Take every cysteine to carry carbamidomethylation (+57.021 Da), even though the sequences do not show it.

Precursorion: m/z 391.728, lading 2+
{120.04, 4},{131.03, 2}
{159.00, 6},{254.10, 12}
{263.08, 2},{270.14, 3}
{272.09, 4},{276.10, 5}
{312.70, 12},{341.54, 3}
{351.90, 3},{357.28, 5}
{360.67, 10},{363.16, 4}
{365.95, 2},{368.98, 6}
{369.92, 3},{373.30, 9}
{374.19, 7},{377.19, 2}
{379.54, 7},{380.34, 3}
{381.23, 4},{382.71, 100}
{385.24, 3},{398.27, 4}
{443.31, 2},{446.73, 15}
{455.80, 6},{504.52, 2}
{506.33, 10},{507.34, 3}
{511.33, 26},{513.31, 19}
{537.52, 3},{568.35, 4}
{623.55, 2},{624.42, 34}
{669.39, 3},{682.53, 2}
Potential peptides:
1) GTLIQDK[+8.0142] (99%)
Modifications: a heavy SILAC label on K7; Share of listed intensity explained: 66%; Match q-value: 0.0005; Species: Staphylococcus aureus; Observed mass: 781.441 Da
Peak labels:
{120.04, 4} = ?,{131.03, 2} = a2+
{159.00, 6} = b2+,{254.10, 12} = b3-H2O+
{263.08, 2} = ?,{270.14, 3} = y2+
{272.09, 4} = b3+,{276.10, 5} = ?
{312.70, 12} = y5++,{341.54, 3} = ?
{351.90, 3} = ?,{357.28, 5} = a4+
{360.67, 10} = ?,{363.16, 4} = ?
{365.95, 2} = ?,{368.98, 6} = ?
{369.92, 3} = ?,{373.30, 9} = ?
{374.19, 7} = ?,{377.19, 2} = ?
{379.54, 7} = ?,{380.34, 3} = ?
{381.23, 4} = y3-NH3+,{382.71, 100} = prec-H2O++
{385.24, 3} = b4+,{398.27, 4} = y3+
{443.31, 2} = ?,{446.73, 15} = ?
{455.80, 6} = ?,{504.52, 2} = ?
{506.33, 10} = ?,{507.34, 3} = ?
{511.33, 26} = y4+,{513.31, 19} = b5+
{537.52, 3} = ?,{568.35, 4} = ?
{623.55, 2} = ?,{624.42, 34} = y5+
{669.39, 3} = ?,{682.53, 2} = ?

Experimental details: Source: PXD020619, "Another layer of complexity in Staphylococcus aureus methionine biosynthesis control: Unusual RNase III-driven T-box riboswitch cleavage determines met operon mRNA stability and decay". Sample origin: Staphylococcus aureus subsp. aureus str. Newman. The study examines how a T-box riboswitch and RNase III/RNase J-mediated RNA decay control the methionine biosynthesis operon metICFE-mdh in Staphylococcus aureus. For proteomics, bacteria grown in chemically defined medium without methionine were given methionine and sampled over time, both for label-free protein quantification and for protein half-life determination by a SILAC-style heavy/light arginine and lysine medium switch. The protease here was trypsin. Fragmentation | CID. The fragment scans are low resolution (about ±0.5 m/z).